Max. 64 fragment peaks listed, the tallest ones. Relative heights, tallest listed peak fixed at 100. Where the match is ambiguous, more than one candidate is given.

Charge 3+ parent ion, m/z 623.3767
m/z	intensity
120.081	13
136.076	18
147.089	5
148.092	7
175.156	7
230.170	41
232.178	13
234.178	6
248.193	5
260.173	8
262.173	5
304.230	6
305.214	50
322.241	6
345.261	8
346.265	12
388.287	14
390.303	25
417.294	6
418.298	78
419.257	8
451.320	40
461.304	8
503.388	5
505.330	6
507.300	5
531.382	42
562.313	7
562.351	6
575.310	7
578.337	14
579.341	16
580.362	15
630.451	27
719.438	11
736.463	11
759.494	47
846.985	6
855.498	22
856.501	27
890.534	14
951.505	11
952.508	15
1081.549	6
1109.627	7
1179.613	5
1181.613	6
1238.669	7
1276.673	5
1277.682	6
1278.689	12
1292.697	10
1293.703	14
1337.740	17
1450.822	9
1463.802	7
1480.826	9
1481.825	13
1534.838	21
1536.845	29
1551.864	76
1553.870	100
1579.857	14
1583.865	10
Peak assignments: cleaved tag 305.214, a1 390.303, b1 418.298, y1 451.320, a2 503.388, b2 531.382, y2-H2O 562.351, y2 580.362, b3 630.451, y3-NH3 719.438, y3 736.463, b4 759.494, b5 890.534, y6 1109.627, y7 1238.669, y8 1337.740, y9 1450.822
Matches:
1. [TMTpro]-LIVEMLEREK[TMTpro] (99%)
Modifications: a TMTpro tag on the N-terminus and a TMTpro tag on K10 | Molecular formula: C71[13C]14H148N16[15N]4O23S | Cleavages seen: 8 of 9 | Protein: Microtubule-actin cross-linking factor 1 (Macf1, D3ZHV2) | Organism: Rattus norvegicus | Order taken from the database: L6-E7

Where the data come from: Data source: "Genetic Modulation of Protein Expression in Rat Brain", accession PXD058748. Organism of origin: Rattus norvegicus. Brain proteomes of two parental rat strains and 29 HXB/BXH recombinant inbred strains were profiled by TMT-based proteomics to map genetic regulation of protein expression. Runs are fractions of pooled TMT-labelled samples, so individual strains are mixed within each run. The sample: material: whole brain. Digestion protease: trypsin. Which instrument and fragmentation? Orbitrap Fusion and HCD.